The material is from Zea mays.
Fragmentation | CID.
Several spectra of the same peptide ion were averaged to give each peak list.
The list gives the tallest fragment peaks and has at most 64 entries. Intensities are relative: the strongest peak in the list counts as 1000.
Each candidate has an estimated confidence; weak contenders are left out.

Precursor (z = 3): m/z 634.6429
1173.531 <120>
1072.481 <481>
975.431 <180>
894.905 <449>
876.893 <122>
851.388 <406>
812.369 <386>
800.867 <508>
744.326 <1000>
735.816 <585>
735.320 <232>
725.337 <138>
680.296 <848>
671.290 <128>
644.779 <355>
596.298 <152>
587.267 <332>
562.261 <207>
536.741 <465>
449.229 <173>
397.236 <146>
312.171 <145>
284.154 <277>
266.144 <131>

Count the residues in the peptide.
Peptide length = 16 residues.

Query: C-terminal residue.
R (arginine).

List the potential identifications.
LSTLQADTPYSEFHHR, probability 99%

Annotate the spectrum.
b3-H2O	284.15
y2	312.17
b4-H2O	397.24
y3	449.23
y8++	536.74
y9++	587.27
y4	596.30
y10++	644.78
y11-H2O++	671.29
y11++	680.30
y5	725.34
y12-H2O++	735.32
y12-NH3++	735.82
y12++	744.33
y13++	800.87
y6	812.37
y14++	851.39
y15++	894.91
y7	975.43
y8	1072.48
y9	1173.53

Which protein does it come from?
Sucrose synthase 2 (SUS1, P49036), residues 220 to 235.

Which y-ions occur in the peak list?
y2, y3, y4, y5, y6, y7, y8, y9, y10, y11, y12, y13, y14 and y15.

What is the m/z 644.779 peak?
Assignment for m/z 644.779: y10++, i.e. the last 10 residues (DTPYSEFHHR), charge 2+.

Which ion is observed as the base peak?
At m/z 744.326: y12++, corresponding to the last 12 residues (QADTPYSEFHHR), charge 2+.